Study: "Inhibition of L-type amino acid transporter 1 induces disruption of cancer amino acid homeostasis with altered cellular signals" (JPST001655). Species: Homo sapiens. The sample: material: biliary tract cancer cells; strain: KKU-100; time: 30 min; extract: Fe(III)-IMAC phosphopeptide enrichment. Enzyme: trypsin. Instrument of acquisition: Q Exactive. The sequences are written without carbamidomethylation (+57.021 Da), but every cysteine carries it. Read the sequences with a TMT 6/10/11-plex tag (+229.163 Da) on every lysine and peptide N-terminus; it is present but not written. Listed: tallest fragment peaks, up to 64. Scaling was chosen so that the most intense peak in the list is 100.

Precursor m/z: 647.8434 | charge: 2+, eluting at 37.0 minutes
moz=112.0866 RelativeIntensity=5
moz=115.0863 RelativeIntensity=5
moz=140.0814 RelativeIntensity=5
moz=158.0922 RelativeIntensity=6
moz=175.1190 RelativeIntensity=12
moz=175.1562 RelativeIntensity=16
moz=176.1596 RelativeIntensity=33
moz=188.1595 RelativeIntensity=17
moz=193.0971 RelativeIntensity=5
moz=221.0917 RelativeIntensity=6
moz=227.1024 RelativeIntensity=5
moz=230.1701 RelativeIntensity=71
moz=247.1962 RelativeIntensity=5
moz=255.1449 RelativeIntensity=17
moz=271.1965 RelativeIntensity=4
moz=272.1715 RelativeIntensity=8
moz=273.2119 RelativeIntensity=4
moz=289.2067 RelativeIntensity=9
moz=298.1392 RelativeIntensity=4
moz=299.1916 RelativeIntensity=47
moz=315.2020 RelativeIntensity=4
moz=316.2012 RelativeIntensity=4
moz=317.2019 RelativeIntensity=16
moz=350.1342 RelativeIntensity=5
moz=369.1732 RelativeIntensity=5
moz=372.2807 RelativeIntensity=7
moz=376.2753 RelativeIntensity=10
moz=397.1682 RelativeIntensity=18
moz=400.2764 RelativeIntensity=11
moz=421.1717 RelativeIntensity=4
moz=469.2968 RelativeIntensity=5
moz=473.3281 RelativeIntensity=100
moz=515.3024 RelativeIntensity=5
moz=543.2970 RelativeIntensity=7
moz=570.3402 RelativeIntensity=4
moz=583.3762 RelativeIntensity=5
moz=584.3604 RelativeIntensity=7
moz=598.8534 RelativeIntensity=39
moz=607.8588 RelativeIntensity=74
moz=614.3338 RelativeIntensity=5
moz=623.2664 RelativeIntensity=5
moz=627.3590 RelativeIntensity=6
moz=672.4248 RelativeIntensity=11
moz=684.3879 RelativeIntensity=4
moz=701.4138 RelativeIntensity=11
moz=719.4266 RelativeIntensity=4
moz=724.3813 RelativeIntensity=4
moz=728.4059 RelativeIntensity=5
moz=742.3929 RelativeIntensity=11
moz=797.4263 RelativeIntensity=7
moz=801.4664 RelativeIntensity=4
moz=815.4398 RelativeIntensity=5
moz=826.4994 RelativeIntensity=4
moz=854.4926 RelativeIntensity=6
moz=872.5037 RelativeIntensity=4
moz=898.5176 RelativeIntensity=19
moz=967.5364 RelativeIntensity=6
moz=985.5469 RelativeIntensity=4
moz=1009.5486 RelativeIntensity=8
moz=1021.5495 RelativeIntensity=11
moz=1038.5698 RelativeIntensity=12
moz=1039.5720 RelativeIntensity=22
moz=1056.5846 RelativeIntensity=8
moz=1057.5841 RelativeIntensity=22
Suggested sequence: S(ph)PEAQPK (prob. 99%)
Modifications: phosphorylation on S1; Formula: C48[13C]8H94N11[15N]2O19P; Error: -1.0 ppm; Matched intensity: 37%; Source protein: Double-stranded RNA-specific adenosine deaminase (ADAR, P55265); Position in protein: 825-831; Taxon: Homo sapiens; Residues whose order the peaks leave open: A4-Q5
Peak annotations:
473.3281 y2
230.1701 whole tag
598.8534 precursor-H3PO4(2+)
898.5176 y6
397.1682 b1
672.4248 y4
376.2753 y1
584.3604 y3-NH3
623.2664 b3
583.3762 y3-H2O
369.1732 a1
298.1392 internal PEA
724.3813 b5-H3PO4
801.4664 y5